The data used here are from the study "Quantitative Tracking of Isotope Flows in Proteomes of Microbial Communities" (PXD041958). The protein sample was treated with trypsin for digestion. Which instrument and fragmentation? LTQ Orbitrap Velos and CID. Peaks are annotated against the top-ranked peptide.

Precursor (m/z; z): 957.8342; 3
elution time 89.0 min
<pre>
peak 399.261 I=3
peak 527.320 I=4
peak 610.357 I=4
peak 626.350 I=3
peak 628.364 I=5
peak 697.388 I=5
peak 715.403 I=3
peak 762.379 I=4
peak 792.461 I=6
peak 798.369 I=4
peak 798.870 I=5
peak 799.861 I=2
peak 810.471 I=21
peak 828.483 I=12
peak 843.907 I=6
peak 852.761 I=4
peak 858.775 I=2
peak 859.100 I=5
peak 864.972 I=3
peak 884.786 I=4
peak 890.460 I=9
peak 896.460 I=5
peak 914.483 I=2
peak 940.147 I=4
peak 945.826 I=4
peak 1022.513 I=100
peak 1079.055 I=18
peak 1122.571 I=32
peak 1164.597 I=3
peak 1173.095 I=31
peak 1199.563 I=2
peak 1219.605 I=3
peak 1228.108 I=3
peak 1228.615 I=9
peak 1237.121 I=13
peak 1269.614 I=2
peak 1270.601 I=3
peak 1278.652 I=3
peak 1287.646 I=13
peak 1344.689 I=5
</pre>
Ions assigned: 762.38: y(15) 2+ | 843.91: y(16) 2+ | 1022.51: y(19) 2+ | 1079.06: y(20) 2+ | 1122.57: y(21) 2+ | 1173.10: y(22) 2+ | 1237.12: y(23) 2+ | 1287.65: y(24) 2+ | 896.46: y(25) 3+ | 399.26: b(4) | 527.32: b(5) | 628.36: b(6) | 715.40: b(7) | 828.48: b(8) | 1228.11: y(23)-H2O 2+ | 1228.62: y(23)-NH3 2+ | 1278.65: y(24)-H2O 2+ | 610.36: b(6)-H2O | 697.39: b(7)-H2O | 810.47: b(8)-H2O
ID: LALTQTSIPFIYGNYGDTN(+0.98)AVASGLKR (toss-up) or LALTQTSIPFIYGN(+0.98)YGDTNAVASGLKR (toss-up)